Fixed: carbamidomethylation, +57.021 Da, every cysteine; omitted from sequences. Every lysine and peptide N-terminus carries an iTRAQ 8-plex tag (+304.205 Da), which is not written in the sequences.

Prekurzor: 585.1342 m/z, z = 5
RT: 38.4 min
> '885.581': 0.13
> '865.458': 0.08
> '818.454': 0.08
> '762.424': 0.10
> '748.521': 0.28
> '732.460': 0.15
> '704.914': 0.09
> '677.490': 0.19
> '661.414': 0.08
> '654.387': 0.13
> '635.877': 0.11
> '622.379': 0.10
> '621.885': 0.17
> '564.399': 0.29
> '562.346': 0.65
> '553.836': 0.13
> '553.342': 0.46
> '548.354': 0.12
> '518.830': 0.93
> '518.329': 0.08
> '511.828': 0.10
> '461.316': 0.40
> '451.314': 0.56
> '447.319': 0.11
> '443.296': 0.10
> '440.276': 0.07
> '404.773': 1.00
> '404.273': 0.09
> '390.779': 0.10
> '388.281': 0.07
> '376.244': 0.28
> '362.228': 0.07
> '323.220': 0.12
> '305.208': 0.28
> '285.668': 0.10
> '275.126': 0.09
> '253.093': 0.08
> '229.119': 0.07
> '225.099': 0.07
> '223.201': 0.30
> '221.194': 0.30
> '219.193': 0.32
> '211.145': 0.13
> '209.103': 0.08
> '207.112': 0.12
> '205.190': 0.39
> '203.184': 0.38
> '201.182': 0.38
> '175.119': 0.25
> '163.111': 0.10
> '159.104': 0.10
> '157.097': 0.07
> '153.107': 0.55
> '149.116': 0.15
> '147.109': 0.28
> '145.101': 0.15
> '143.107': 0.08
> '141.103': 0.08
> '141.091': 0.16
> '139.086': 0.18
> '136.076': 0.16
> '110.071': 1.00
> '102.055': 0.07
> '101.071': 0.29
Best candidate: AKLDSFQDTGIDHHALLK (near certain, 99%)
Mods: only the fixed ones
Chemical formula: C110[13C]21H213N34[15N]3O37
Precursor mass error: -6.6 ppm
Share of listed intensity explained: 55%
From protein: Nucleobindin 2 (NUCB2, A0A452G1R9)
Position in protein: 120-137
Order not fixed by the main ion series: G10-D12
Ion assignments: imm(Q) 101.071 | imm(H) 110.071 | internal HA 209.103 | internal DH-CO 225.099 | internal DH 253.093 | whole tag 305.208 | b1 376.244 | b2 2+ 404.773 | y5 2+ 443.296 | y1 451.314 | b3 2+ 461.316 | y6 2+ 511.828 | b4 2+ 518.830 | b5-H2O 2+ 553.342 | b5-NH3 2+ 553.836 | b5 2+ 562.346 | y2 564.399 | b6 2+ 635.877 | y9 2+ 654.387 | internal KLD 661.414 | y3 677.490 | y10 2+ 704.914 | y4 748.521 | y11 2+ 762.424 | y5 885.581

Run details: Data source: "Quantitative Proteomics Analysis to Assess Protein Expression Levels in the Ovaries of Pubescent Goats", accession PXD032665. Origin (species): Capra hircus. The sample: strain: Anhui white goat; material: ovary; itraq mix: prepubertal and pubertal ovaries. Protease: trypsin. Which instrument? Q Exactive HF.